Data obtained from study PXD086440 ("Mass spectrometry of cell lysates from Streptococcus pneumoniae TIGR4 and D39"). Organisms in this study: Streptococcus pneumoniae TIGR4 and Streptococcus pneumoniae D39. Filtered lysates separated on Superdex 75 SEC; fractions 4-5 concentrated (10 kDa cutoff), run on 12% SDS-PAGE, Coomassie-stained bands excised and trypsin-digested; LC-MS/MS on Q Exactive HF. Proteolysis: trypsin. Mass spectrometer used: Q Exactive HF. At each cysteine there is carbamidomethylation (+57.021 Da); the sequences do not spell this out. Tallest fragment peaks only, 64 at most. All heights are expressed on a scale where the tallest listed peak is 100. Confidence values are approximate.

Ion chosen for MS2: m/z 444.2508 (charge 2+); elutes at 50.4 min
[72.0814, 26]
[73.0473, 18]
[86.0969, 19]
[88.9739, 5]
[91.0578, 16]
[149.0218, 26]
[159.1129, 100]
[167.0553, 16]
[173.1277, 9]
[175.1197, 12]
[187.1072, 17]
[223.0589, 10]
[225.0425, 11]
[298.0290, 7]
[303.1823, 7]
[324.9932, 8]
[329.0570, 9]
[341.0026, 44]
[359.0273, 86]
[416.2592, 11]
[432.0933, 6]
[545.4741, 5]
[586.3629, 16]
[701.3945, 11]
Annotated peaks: y1 +R at 175.1197; y2 +Q at 303.1823; y3 +L at 416.2592; y5 +GI at 586.3629; y6 +D at 701.3945; b2 +SV at 187.1072; a2 at 159.1129; immonium V at 72.0814; immonium L/I at 86.0969
Peptide: SVDGILQR, probability 99%
Mods: none; Molecular formula: C37H66N12O13; Theoretical neutral mass: 886.4872 Da; Error: -0.2 ppm; Matched intensity: 44%; Cleavages seen: 5 of 7; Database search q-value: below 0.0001; From protein: Oxidoreductase, aldo/keto reductase family protein (SPD_0693, A0A0H2ZLY3); Taxon: Streptococcus pneumoniae; Observed mass: 886.487 Da